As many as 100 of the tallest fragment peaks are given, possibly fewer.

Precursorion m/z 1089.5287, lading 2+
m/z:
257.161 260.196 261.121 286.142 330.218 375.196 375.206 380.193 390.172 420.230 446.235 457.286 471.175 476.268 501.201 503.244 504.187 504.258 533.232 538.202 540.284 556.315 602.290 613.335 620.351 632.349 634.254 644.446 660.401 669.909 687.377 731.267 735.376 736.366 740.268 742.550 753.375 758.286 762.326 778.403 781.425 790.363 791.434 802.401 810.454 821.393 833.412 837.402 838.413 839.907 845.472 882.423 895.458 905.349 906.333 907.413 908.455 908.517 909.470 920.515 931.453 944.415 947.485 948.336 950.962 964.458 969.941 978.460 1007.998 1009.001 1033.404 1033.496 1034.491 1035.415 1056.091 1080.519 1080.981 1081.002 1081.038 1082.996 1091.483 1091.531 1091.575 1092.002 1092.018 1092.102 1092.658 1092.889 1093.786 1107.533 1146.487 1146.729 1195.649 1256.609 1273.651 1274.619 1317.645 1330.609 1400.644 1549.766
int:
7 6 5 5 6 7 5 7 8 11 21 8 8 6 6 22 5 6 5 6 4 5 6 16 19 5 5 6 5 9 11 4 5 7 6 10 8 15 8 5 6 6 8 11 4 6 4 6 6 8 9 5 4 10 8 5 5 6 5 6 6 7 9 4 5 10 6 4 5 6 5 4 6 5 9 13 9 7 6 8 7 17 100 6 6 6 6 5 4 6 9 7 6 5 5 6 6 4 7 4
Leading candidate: YPEIKFEEMYLDTVC[Carbamidomethyl]LK [99%]
Monoisotopic mass: 2177.0425 Da
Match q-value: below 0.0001
Observed mass: 2177.043 Da
Fragment assignments:
y2+	260.20
y3+	420.23
y5+	620.35
y6+	735.38
y11+	1400.64
y13++	838.41
y16++	1008.00
b2+	261.12
b3+	390.17
b4+	503.24
b6+	778.40
b10+	1330.61
y15-NH3++	950.96
b5-H2O+	613.34
b13-H2O++	821.39
parent-H2O++	1080.52
parent-NH3++	1081.00

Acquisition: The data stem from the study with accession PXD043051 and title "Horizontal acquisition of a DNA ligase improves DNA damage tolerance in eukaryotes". Organism of origin: Adineta vaga. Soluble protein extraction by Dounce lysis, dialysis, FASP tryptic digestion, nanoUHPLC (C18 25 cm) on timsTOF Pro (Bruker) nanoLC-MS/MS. Proteolysis was carried out with trypsin. Analysis was carried out on timsTOF Pro.